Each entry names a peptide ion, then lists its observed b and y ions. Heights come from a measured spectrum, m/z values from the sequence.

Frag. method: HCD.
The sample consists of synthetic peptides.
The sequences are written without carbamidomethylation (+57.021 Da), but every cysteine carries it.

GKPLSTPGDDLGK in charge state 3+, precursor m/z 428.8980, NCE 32
* 147.113	15.4 <y1>
* 186.124	29.2 <b2>
* 204.134	32.6 <y2>
* 242.150	1.4 <b5^2>
* 283.176	2.6 <b3>
* 317.218	41.5 <y3>
* 351.177	100.0 <y7^2>
* 396.261	9.8 <b4>
* 432.245	17.1 <y4>
* 483.293	9.2 <b5>
* 547.272	15.4 <y5>
* 584.340	6.0 <b6>
* 604.294	80.3 <y6>
* 701.346	87.6 <y7>
* 802.394	1.3 <y8>
* 889.426	3.4 <y9>

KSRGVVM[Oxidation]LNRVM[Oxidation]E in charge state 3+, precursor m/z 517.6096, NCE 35
* 148.060	50.0 <y1>
* 264.666	16.2 <b5^2>
* 295.096	33.2 <y2>
* 314.200	42.3 <b6^2>
* 372.235	8.9 <b3>
* 387.718	44.2 <b7^2>
* 389.200	6.0 <y6^2>
* 394.164	7.1 <y3>
* 429.257	5.3 <b4>
* 444.260	12.2 <b8^2>
* 462.717	4.1 <y7^2>
* 501.282	3.4 <b9^2>
* 528.325	41.3 <b5>
* 550.265	22.2 <y4>
* 579.332	55.0 <b10^2>
* 627.394	42.2 <b6>
* 628.866	21.0 <b11^2>
* 664.308	100.0 <y5>
* 702.384	14.7 <b12^2>
* 711.863	43.7 <y12^2>
* 774.429	13.5 <b7>
* 777.392	91.5 <y6>
* 924.428	17.6 <y7>

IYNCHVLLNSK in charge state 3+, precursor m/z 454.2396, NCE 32
* 147.113	18.6 <y1>
* 234.145	32.7 <y2>
* 277.155	6.6 <b2>
* 348.188	32.9 <y3>
* 391.198	1.3 <b3>
* 394.181	1.6 <b6^2>
* 405.745	24.6 <y7^2>
* 450.723	1.3 <b7^2>
* 461.272	31.5 <y4>
* 485.761	33.1 <y8^2>
* 542.782	55.0 <y9^2>
* 574.356	52.4 <y5>
* 624.314	100.0 <y10^2>
* 673.424	36.2 <y6>
* 688.287	2.2 <b5>
* 787.356	16.6 <b6>
* 810.483	30.5 <y7>
* 900.440	9.2 <b7>
* 970.514	16.4 <y8>
* 1084.557	2.1 <y9>

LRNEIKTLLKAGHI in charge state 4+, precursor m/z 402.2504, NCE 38
* 132.102	14.4 <y1>
* 199.113	1.4 <y4^2>
* 257.143	3.6 <b4^2>
* 263.161	1.5 <y5^2>
* 269.161	44.3 <y2>
* 270.192	12.7 <b2>
* 326.182	27.0 <y3>
* 377.732	2.4 <b6^2>
* 384.235	26.5 <b3>
* 397.219	51.7 <y4>
* 426.769	3.0 <y8^2>
* 428.256	25.5 <b7^2>
* 484.798	8.1 <b8^2>
* 490.816	4.1 <y9^2>
* 513.278	100.0 <b4>
* 525.314	19.0 <y5>
* 626.362	34.5 <b5>
* 638.398	10.6 <y6>
* 751.482	2.7 <y7>
* 754.457	30.1 <b6>
* 852.530	3.6 <y8>
* 855.505	2.8 <b7>